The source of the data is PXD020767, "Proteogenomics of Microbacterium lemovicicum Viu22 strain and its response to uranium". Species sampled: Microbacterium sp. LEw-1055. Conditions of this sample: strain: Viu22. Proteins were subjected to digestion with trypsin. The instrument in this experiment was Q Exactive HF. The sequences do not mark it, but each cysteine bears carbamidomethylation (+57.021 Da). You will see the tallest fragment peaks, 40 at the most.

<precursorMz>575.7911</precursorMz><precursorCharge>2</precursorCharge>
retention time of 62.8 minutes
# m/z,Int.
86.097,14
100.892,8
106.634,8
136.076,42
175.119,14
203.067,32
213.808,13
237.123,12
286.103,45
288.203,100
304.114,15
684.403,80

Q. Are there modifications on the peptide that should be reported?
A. No, none to report.

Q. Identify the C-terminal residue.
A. Arginine, written R.

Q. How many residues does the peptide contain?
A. Residues: 10.

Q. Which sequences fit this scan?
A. SDTYPAIDIR
Estimated probability: 0.99

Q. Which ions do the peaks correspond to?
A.
- 288.203: y2
- 684.403: y6
- 286.103: b3-H2O
- 136.076: imm. Y
- 203.067: b2
- 304.114: b3
- 86.097: imm. L/I
- 175.119: y1

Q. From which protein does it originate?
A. Fe-S cluster assembly protein SufB (RSA3_12935, A0A147F5H7, Microbacterium testaceum), residues 393 to 402 (shared; other genes: 5).